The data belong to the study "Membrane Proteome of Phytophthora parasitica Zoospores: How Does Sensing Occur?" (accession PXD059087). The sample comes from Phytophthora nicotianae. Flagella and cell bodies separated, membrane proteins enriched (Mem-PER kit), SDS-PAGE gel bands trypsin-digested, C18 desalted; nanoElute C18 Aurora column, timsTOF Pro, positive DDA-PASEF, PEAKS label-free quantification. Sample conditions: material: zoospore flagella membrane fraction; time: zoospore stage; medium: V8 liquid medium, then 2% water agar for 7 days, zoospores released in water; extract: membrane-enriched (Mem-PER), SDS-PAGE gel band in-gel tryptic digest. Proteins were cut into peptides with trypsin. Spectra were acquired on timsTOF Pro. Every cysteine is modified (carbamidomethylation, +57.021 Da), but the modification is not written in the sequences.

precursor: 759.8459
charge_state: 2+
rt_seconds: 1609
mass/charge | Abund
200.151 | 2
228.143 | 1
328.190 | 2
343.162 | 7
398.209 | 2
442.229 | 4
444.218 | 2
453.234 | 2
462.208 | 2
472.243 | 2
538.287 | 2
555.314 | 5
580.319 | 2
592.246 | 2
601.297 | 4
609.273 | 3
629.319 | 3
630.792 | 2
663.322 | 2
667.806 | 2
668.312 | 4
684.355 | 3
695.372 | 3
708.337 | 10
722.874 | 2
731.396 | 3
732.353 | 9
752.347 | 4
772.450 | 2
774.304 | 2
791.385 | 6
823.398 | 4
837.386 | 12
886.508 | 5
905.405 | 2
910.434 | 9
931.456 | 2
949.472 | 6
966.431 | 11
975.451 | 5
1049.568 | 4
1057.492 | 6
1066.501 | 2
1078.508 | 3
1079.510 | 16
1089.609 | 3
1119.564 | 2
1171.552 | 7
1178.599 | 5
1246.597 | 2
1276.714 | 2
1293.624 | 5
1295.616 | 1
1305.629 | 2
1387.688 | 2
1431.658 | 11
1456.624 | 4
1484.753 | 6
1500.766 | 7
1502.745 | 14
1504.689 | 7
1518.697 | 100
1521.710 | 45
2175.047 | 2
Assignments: b4+ (462.208) | b5-NH3+ (592.246) | b5+ (609.273) | y10++ (667.806) | y6+ (823.398) | y7+ (910.434) | y8+ (1057.492) | b9+ (1066.501) | y9+ (1171.552) | y11+ (1431.658) | p+ (1518.697)
Potential peptides:
  SPYNFSEQLYDR [fairly high, 90%]
Mods: none; Calculated mass: 1517.6787 Da; Precursor mass error: -0.9 ppm; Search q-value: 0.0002; Neutral mass: 1517.677 Da; Stretches of unproven order: E7-L9, Y10-R12